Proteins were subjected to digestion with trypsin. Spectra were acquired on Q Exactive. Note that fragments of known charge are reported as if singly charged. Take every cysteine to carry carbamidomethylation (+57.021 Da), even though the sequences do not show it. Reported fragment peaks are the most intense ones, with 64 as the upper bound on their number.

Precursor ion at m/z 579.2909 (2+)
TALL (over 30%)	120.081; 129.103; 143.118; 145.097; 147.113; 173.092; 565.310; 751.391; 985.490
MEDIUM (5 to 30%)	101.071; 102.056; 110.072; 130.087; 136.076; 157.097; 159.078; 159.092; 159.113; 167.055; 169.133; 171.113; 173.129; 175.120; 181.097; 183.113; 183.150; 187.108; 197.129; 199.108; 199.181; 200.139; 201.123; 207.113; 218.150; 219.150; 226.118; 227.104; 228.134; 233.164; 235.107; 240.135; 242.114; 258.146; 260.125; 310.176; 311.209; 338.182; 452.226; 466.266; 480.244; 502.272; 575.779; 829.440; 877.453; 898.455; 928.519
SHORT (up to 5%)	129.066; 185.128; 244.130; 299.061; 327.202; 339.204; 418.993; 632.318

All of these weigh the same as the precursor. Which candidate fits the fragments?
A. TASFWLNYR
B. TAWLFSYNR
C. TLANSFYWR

TASFWLNYR (A). The matched b and y ions number 9 for A, 4 for B and 1 for C.

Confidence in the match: 0.99
Peak annotations:
mz,ion
120.081,imm. F
136.076,imm. Y
145.097,a(2)
159.078,AS internal
159.092,imm. W
173.092,b(2)
175.120,y(1)
200.139,LN-CO internal
207.113,SF-CO internal
228.134,LN internal
235.107,SF internal
242.114,b(3)-H2O
260.125,b(3)
338.182,y(2)
452.226,y(3)
565.310,y(4)
751.391,y(5)
898.455,y(6)
985.490,y(7)